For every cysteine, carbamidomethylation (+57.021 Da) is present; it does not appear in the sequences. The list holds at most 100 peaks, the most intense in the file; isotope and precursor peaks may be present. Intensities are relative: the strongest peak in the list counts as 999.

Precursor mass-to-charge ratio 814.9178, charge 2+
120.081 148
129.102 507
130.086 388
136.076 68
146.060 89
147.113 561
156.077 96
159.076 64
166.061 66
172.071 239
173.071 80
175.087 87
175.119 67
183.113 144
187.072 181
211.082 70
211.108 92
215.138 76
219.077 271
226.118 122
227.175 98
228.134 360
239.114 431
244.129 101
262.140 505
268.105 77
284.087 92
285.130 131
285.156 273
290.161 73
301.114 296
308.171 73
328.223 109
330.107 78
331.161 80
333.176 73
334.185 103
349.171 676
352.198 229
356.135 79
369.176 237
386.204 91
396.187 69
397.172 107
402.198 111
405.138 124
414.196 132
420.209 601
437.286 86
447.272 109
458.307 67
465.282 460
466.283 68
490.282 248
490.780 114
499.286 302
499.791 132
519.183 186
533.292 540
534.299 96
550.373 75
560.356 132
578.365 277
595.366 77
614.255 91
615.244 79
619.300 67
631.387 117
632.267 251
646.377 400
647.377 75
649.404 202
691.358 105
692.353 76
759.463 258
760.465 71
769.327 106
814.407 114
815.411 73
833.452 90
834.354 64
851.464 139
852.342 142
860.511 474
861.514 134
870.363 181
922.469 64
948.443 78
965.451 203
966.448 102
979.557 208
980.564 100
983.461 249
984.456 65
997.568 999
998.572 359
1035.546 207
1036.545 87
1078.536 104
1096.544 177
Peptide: INGEW[Dioxidation]HTIILASDK
Assignment confidence: 90%
Theoretical neutral mass: 1627.8206 Da | Error: +0.3 ppm | Explained intensity: 74% | Precursor neutral mass: 1627.821 Da | Residues the ladder does not order: I1-N2
Peaks accounted for: 147.113 -> y1+ +K, 262.140 -> y2+ +D, 349.171 -> y3+ +S, 420.209 -> y4+ +A, 533.292 -> y5+ +L, 646.377 -> y6+ +I, 759.463 -> y7+ +I, 860.511 -> y8+ +T, 997.568 -> y9+ +H, 499.286 -> y9++, 228.134 -> b2+ +IN, 285.156 -> b3+ +G, 414.196 -> b4+ +E, 632.267 -> b5+ +W[Dioxidation], 769.327 -> b6+ +H, 983.461 -> b8+ +TI, 1096.544 -> b9+ +I, 129.102 -> y1-H2O+, 130.086 -> y1-NH3+, 244.129 -> y2-H2O+, 331.161 -> y3-H2O+, 402.198 -> y4-H2O+, 979.557 -> y9-H2O+, 490.282 -> y9-H2O++, 211.108 -> b2-NH3+, 396.187 -> b4-H2O+, 397.172 -> b4-NH3+, 614.255 -> b5-H2O+, 615.244 -> b5-NH3+, 965.451 -> b8-H2O+, 1078.536 -> b9-H2O+, 386.204 -> a4+, 159.076 -> internal AS, 172.071 -> internal NG, 187.072 -> internal GE, 215.138 -> internal TI, 227.175 -> internal II, 239.114 -> internal HT, 301.114 -> internal NGE, 328.223 -> internal TII, 334.185 -> internal HTI-H2O, 352.198 -> internal HTI, 356.135 -> internal W[Dioxidation]H, 405.138 -> internal GEW[Dioxidation], 465.282 -> internal HTII, 519.183 -> internal NGEW[Dioxidation], 466.283 -> internal HTII iso1, 490.780 -> y9-H2O++ iso1, 499.791 -> y9++ iso1, 534.299 -> y5+ iso1, 647.377 -> y6+ iso1, 760.465 -> y7+ iso1, 861.514 -> y8+ iso1, 966.448 -> b8-H2O+ iso1, 980.564 -> y9-H2O+ iso1, 984.456 -> b8+ iso1, 998.572 -> y9+ iso1

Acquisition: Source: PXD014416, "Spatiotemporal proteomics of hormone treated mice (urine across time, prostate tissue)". The sample is from Mus musculus. The sample: material: urine; treatment: untreated (before hormone pellet); time: 0 weeks. Digestion of the proteins employed trypsin. Recorded with HCD fragmentation (instrument: Q Exactive).